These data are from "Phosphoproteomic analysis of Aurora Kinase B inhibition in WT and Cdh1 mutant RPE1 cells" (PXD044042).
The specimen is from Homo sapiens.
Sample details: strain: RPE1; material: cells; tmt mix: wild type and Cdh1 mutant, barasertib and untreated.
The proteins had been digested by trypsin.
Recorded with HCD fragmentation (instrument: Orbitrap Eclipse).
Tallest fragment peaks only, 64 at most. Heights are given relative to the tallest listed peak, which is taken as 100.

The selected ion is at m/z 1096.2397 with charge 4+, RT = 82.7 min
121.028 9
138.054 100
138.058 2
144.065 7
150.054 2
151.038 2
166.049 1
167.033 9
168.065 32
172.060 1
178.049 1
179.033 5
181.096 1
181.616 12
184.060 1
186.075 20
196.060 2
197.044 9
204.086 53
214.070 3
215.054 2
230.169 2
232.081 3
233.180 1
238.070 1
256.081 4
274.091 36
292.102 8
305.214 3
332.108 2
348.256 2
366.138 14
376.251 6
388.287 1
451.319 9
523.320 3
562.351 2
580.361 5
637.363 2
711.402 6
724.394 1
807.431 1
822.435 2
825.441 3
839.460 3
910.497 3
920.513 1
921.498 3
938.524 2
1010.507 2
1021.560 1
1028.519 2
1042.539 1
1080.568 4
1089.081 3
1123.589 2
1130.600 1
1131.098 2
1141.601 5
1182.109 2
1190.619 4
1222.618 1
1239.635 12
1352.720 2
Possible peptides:
* [+304.2071]-AFN[+2204.7724]STLPTMAQMEK[+304.2071]: 90%
Modifications: a TMTpro tag on the N-terminus, an N-glycan of composition HexNAc4Hex5NeuAc2 on N3 and a TMTpro tag on K14 | Molecular formula: C167[13C]14H295N25[15N]4O89S2 | Theoretical neutral mass: 4380.9242 Da | Matched intensity: 78% | Bonds covered: 11 of 13 | From protein: CD44 antigen (CD44, P16070) | Protein positions: 55-68 | Order taken from the database: P7-M9
Matched peaks: {"138.054": "HexNAc fragment", "204.086": "HexNAc", "274.091": "NeuAc-H2O", "168.065": "HexNAc-2H2O", "186.075": "HexNAc-H2O", "366.138": "HexHexNAc", "1239.635": "y8", "451.319": "y1", "292.102": "NeuAc", "144.065": "HexNAc fragment", "711.402": "y3", "376.251": "b1", "580.361": "y2", "1190.619": "Y1^2", "523.320": "b2", "910.497": "y5", "839.460": "y4", "305.214": "whole tag", "921.498": "b6-NH3", "1089.081": "Y0^2", "825.441": "b5", "637.363": "b3", "938.524": "b6", "822.435": "y4-NH3", "348.256": "a1", "562.351": "y2-H2O", "1352.720": "y9", "724.394": "b4", "920.513": "b6-H2O", "1222.618": "y8-NH3", "807.431": "b5-H2O"}